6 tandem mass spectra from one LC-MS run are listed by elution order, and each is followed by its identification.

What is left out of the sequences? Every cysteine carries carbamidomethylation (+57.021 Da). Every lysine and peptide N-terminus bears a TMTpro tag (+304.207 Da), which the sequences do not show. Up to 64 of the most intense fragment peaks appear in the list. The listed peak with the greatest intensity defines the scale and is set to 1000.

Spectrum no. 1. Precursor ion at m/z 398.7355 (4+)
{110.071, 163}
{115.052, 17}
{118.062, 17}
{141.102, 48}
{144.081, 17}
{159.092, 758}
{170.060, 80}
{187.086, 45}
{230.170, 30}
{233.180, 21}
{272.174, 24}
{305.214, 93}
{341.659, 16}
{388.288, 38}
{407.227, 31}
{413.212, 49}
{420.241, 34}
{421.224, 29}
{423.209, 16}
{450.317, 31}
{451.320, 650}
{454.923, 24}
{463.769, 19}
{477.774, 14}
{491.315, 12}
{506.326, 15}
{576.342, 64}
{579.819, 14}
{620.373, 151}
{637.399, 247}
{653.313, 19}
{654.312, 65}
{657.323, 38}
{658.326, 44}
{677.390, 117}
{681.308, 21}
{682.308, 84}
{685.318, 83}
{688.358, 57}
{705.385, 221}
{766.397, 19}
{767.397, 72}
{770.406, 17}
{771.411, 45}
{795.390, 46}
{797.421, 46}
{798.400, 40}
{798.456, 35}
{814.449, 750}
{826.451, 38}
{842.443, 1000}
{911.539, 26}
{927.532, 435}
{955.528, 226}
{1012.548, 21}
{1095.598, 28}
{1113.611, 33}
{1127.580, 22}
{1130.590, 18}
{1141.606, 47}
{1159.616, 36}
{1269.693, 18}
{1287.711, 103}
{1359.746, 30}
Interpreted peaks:
y1	451.320
y2	637.399
b1	420.241
b2	576.342
b3	705.385
b4	842.443
b5	955.528
b6	1141.606
y2-NH3	620.373
b3-NH3	688.358
b4-NH3 2+	413.212
a3	677.390
a4	814.449
a5	927.532
a6	1113.611
int. REH	423.209
imm H	110.071
imm W	159.092
whole tag	305.214
ID: DREHLWK
Confidence: 99%
Modified residues: only the fixed ones; Formula: C60[13C]14H116N16[15N]4O18

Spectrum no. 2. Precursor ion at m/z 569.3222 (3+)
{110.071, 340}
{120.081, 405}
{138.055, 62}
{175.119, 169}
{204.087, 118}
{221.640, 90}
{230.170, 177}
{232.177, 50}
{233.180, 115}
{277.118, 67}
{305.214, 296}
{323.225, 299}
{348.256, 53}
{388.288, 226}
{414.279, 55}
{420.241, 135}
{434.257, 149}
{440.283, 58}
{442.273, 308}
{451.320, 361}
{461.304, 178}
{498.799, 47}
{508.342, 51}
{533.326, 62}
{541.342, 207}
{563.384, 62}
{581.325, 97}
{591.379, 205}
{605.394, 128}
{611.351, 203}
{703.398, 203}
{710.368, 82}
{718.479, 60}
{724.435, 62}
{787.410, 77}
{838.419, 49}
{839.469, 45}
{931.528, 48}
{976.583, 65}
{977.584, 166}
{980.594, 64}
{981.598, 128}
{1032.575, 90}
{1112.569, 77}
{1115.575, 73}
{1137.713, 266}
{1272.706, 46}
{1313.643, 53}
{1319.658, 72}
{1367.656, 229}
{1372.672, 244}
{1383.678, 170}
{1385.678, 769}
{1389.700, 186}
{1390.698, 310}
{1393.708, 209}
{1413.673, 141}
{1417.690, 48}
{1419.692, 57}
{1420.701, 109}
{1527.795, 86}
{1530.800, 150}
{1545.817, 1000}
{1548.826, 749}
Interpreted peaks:
y1	175.119
y5 2+	498.799
y7	1272.706
b1	434.257
b2	581.325
b3	710.368
b4	838.419
imm F	120.081
whole tag	305.214
ID: EFEQFNKR
Confidence: 90%
Modified residues: only the fixed ones; Formula: C65[13C]14H122N16[15N]4O21

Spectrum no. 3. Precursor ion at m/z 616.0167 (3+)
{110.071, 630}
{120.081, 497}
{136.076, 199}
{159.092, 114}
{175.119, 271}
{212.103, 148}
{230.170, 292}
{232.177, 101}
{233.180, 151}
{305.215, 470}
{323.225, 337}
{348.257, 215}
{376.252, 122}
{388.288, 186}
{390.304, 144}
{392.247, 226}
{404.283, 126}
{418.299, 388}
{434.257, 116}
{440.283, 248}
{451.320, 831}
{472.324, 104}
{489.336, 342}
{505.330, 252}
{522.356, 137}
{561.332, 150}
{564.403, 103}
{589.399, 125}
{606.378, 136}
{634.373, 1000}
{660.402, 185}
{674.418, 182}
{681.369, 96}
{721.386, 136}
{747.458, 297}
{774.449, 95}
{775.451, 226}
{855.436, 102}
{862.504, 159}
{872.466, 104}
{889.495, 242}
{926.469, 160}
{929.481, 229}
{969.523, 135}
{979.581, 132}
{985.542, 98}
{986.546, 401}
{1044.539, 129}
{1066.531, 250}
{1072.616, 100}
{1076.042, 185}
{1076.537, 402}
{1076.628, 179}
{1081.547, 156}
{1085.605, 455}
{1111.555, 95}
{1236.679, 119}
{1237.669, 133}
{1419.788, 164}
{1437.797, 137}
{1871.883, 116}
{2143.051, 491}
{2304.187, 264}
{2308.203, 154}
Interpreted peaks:
y1	175.119
y4	472.324
y6	660.402
y7	774.449
y9	985.542
b1	392.247
b2	505.330
b3	634.373
b4	747.458
a3	606.378
whole tag	305.215
ID: SLELNPNNSTALLR
Confidence: 99%
Modified residues: only the fixed ones; Formula: C73[13C]7H137N21[15N]2O26

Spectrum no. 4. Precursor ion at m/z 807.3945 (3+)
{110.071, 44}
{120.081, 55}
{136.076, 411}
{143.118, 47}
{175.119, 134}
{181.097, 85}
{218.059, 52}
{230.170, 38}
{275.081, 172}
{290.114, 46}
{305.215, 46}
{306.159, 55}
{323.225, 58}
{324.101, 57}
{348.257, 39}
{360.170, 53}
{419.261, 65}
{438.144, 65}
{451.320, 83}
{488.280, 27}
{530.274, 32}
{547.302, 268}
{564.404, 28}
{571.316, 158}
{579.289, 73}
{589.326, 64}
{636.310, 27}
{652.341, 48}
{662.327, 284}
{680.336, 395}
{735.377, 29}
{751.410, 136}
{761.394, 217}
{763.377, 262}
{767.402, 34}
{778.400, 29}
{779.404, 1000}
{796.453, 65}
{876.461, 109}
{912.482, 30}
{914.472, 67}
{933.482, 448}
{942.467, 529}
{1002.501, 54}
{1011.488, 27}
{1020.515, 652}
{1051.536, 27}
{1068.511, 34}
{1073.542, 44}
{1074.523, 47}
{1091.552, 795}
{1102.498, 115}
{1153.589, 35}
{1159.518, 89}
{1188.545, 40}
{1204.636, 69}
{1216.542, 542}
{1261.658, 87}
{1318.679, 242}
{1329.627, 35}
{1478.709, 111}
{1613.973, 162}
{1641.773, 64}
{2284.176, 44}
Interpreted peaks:
y1	175.119
y2	306.159
y4	547.302
y5	662.327
y6	763.377
y7	876.461
y8	933.482
y9	1020.515
y10	1091.552
y11	1204.636
y12	1261.658
y13	1318.679
y14	1478.709
y15	1641.773
b1	419.261
b2	579.289
b3	680.336
b4	779.404
b5	942.467
b6	1102.498
b7	1159.518
b8	1216.542
b9	1329.627
y4-NH3	530.274
y9-H2O	1002.501
y10-H2O	1073.542
y10-NH3	1074.523
b4-H2O	761.394
a3	652.341
a4	751.410
a5	914.472
a8	1188.545
int. CG	218.059
int. CGG	275.081
int. YC	324.101
int. YCGG	438.144
imm Y	136.076
whole tag	305.215
ID: NCTVYCGGIASGLTDQLMR
Confidence: 99%
Modified residues: only the fixed ones; Formula: C94[13C]7H167N27[15N]2O33S3

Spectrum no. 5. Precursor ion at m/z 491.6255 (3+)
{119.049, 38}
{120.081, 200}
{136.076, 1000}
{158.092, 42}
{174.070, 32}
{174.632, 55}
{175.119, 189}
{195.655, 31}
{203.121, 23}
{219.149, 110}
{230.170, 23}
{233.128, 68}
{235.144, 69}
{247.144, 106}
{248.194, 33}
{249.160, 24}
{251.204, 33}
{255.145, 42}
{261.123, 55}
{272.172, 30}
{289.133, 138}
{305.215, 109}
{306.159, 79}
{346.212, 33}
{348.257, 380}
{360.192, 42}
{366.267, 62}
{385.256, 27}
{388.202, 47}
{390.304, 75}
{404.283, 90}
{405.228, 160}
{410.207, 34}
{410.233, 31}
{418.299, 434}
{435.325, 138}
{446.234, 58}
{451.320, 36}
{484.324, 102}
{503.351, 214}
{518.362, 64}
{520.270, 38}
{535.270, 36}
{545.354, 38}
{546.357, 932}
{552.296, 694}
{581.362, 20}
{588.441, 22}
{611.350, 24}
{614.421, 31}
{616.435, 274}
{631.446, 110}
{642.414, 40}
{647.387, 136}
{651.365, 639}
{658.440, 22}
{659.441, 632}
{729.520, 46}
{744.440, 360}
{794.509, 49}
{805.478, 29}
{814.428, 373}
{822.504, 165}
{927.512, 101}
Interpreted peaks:
y1	175.119
y2	306.159
y3	405.228
y4	552.296
y5	651.365
y6	814.428
y7	927.512
b1	418.299
b2	546.357
b3	659.441
b4	822.504
y1-NH3	158.092
y2-NH3	289.133
y3-NH3	388.202
y4-NH3	535.270
b3-NH3	642.414
b4-NH3	805.478
a1	390.304
a2	518.362
a3	631.446
a4	794.509
int. VF-CO	219.149
int. VF	247.144
int. VFV	346.212
int. YVF	410.207
imm F	120.081
imm Y	136.076
whole tag	305.215
ID: LQLYVFVMR
Confidence: 99%
Modified residues: only the fixed ones; Formula: C64[13C]7H114N14[15N]2O15S

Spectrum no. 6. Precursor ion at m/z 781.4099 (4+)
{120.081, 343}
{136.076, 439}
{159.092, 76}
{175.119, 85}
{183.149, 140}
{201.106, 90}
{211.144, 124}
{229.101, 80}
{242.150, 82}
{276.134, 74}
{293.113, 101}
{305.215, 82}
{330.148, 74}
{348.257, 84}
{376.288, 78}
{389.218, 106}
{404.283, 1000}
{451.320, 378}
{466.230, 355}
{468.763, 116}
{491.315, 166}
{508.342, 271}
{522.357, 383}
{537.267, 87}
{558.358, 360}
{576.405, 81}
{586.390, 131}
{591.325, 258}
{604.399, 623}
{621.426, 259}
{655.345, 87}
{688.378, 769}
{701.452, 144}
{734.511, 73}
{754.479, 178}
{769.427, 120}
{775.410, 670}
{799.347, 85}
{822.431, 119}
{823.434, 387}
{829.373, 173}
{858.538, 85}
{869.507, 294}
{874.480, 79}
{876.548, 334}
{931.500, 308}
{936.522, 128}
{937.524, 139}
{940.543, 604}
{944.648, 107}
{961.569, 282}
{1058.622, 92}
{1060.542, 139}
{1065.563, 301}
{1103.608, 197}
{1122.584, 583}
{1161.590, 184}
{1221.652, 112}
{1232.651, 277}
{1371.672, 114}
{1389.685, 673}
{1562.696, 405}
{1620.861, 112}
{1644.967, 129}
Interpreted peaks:
y1	175.119
y5	591.325
y6	688.378
y7	775.410
y8	874.480
y9	931.500
y10	1060.542
y11	1161.590
y13	1389.685
b1	404.283
b3	558.358
b5	754.479
b6	869.507
b7	940.543
b8	1103.608
b9	1232.651
b12	1620.861
y13-H2O	1371.672
a1	376.288
int. IP-CO	183.149
int. PM-CO	201.106
int. IP	211.144
int. PM	229.101
int. IQ	242.150
int. QF	276.134
int. YE	293.113
int. PMT	330.148
int. IQF	389.218
int. PGPVD	466.230
int. PGPVDA	537.267
imm F	120.081
imm Y	136.076
whole tag	305.215
ID: VPGPVDAYEIQFIPMTEGVSPPFTAR
Confidence: 99%
Modified residues: only the fixed ones; Formula: C138[13C]7H221N31[15N]2O41S

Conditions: Sample origin: Rattus norvegicus. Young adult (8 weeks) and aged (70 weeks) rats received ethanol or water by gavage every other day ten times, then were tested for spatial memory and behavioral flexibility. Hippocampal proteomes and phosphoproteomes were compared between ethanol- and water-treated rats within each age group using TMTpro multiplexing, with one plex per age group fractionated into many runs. Sample conditions: material: hippocampus; time: aged (70 weeks old at start); tmt mix: ethanol gavage and water gavage rats; fraction: 4. The peptides come from proteins digested with trypsin. Measured on Q Exactive HF.